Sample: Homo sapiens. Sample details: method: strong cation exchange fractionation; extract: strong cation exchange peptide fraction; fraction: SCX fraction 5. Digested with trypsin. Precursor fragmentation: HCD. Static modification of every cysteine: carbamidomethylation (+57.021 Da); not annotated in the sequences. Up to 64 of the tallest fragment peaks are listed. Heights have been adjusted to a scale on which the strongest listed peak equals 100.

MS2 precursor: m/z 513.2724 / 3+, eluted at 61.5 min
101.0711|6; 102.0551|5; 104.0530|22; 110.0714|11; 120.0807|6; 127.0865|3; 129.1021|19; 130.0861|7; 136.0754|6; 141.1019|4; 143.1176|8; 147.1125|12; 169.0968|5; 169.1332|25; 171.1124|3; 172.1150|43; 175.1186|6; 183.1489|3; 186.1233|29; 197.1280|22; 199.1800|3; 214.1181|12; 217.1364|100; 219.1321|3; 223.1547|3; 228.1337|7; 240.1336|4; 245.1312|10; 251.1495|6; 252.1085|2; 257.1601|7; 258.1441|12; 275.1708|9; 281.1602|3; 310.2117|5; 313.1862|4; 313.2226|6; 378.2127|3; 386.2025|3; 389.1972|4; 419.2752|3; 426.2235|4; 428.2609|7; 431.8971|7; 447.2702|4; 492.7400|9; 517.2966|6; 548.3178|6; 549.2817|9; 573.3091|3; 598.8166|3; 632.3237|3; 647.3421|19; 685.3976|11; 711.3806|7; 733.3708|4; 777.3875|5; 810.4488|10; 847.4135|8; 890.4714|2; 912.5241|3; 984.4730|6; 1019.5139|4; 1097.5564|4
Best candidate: MIPVLHNTDLEQK
Probability: 0.99
Modifications: none
Monoisotopic mass: 1536.7970 Da
From protein: Protein phosphatase 1 regulatory subunit 17 (PPP1R17, O96001)
Residues: 100-112
Measured neutral mass: 1536.795 Da
Order not fixed by the main ion series: M1-I2, L10-E11
Peak identities: 217.1364 a(2); 169.1332 internal PV-28; 197.1280 internal PV; 104.0530 imm M; 647.3421 y(11)^2+; 129.1021 y(1)-18; 147.1125 y(1); 258.1441 y(2)-17; 110.0714 imm H; 245.1312 b(2); 492.7400 y(8)^2+; 549.2817 y(9)^2+; 275.1708 y(2); 847.4135 y(7); 130.0861 y(1)-17; 257.1601 y(2)-18; 431.8971 y(11)^3+; 251.1495 internal LH; 984.4730 y(8); 517.2966 y(4); 101.0711 imm Q; 310.2117 internal IPV; 102.0551 imm E; 447.2702 internal PVLH; 733.3708 y(6); 1097.5564 y(9); 386.2025 y(3)-18; 598.8166 y(10)^2+; 223.1547 internal LH-28; 632.3237 y(5); 252.1085 internal HN